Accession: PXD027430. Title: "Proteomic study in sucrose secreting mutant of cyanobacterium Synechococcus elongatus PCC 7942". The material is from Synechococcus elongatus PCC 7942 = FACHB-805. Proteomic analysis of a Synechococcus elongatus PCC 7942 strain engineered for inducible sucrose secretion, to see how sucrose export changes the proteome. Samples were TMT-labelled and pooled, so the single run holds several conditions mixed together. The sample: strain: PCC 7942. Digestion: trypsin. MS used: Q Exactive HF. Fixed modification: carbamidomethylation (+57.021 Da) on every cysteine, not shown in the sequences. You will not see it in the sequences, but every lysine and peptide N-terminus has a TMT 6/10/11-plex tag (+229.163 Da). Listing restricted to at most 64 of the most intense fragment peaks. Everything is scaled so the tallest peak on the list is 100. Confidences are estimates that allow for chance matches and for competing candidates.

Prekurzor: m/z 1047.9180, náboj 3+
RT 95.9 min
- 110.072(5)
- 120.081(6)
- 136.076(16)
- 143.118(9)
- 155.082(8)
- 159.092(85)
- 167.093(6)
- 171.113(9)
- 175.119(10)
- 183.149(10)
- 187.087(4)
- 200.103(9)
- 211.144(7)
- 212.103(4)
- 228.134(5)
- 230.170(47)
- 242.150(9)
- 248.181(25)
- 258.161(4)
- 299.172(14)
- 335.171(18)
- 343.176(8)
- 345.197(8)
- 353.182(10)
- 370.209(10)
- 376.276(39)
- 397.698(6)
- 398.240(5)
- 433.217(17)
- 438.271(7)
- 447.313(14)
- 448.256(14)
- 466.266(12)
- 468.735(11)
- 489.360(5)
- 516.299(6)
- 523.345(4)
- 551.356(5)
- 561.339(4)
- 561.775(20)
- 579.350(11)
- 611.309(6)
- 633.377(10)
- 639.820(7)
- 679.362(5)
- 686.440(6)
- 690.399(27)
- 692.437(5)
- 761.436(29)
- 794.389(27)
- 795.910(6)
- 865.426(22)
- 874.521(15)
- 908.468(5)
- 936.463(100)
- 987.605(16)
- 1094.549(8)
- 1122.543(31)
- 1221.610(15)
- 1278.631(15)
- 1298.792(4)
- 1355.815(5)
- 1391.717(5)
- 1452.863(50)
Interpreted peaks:
- 136.076: Y immonium
- 143.118: int. GL-CO
- 155.082: int. PG
- 159.092: W immonium
- 171.113: int. GL
- 200.103: int. QA
- 230.170: cleaved tag
- 242.150: int. LQ
- 299.172: int. GLQ
- 343.176: int. WVG
- 353.182: int. PGPT
- 370.209: int. GLQA
- 376.276: y1
- 398.240: int. VGLQ
- 447.313: y2
- 466.266: int. PGPTI
- 516.299: b3
- 579.350: int. PGPTIL
- 633.377: y4
- 679.362: b4
- 690.399: y5
- 761.436: y6
- 794.389: b5
- 865.426: b6
- 874.521: y7
- 908.468: a7
- 936.463: b7
- 987.605: y8
- 1094.549: a8
- 1122.543: b8
- 1221.610: b9
- 1278.631: b10
- 1298.792: y11
- 1355.815: y12
- 1391.717: b11
- 1452.863: y13
Best hit: ATNYDAAWVGLQAVPGPTILIAGGEAK
Certainty: 99%
Also possible: none
Chemical formula: C138[13C]8H231N33[15N]2O41; Calculated mass: 3140.7276 Da; Precursor mass error: +1.5 ppm; Source protein: UDP-N-acetylmuramoylalanine--D-glutamate ligase (murD, Q31MM2); Position in protein: 339-365